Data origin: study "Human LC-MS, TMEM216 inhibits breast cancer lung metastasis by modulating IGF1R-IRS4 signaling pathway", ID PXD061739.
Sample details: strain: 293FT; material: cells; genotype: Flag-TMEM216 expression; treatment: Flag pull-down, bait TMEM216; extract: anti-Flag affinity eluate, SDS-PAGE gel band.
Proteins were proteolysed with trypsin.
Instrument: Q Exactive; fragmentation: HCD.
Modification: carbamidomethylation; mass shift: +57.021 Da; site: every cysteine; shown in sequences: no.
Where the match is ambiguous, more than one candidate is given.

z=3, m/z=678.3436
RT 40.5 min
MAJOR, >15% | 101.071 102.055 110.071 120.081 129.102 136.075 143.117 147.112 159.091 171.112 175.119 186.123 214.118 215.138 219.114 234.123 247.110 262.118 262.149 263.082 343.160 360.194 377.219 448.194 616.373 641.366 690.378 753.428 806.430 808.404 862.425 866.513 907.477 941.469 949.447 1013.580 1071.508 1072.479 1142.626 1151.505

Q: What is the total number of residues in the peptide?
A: Number of residues: 19.

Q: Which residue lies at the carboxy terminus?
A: That is arginine (R).

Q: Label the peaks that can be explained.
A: [(175.119, "y1 +R"), (262.149, "y2 +S"), (690.378, "y6"), (862.425, "y8 +GD"), (949.447, "y9 +S"), (1151.505, "y11 +SD"), (247.110, "b2 +M(ox)V"), (360.194, "b3 +I"), (641.366, "b6 +PAL"), (219.114, "a2"), (101.071, "Imm-Q"), (102.055, "Imm-E")]

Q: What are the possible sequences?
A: M(ox)VIPALIQSDSGDSIEVSR (99%)

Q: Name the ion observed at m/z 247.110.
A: You are looking at b2 at m/z 247.110, which corresponds to the first 2 residues (MV), charge 1+.

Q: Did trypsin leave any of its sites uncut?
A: Zero missed sites.

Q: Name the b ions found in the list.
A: b2, b3 and b6.

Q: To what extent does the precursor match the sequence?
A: Expected m/z 678.3455; deviation -2.8 ppm.